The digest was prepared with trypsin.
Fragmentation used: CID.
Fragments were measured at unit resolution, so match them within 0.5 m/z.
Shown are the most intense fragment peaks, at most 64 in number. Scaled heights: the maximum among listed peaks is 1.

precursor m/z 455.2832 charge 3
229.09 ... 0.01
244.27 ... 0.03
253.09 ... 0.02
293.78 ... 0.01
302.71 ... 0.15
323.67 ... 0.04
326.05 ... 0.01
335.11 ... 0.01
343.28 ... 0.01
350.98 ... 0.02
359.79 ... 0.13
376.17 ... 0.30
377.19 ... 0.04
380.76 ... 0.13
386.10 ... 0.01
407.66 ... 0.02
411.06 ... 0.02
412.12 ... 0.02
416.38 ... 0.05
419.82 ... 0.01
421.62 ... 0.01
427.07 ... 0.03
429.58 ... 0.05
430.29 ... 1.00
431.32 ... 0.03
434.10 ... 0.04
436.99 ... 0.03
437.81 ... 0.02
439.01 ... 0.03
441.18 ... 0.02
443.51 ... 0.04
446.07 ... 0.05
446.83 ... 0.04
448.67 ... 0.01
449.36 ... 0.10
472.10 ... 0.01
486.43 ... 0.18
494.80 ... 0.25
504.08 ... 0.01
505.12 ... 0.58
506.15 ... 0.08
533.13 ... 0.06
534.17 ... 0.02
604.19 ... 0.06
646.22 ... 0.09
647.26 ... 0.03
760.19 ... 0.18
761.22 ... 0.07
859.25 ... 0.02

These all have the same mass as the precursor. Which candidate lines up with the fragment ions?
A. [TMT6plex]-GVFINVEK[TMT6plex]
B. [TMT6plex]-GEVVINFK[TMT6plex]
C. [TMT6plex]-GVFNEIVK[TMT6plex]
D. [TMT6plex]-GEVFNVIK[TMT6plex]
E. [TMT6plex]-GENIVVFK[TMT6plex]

A

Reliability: 0.99
Peak labels: 376.17 (y1+) | 505.12 (y2+) | 604.19 (y3+) | 302.71 (y3++) | 359.79 (y4++) | 416.38 (y5++) | 533.13 (b3+) | 646.22 (b4+) | 323.67 (b4++) | 760.19 (b5+) | 380.76 (b5++) | 430.29 (b6++) | 494.80 (b7++) | 449.36 (prec-H2O+++) | 377.19 (y1+ iso1) | 506.15 (y2+ iso1) | 534.17 (b3+ iso1) | 647.26 (b4+ iso1) | 761.22 (b5+ iso1)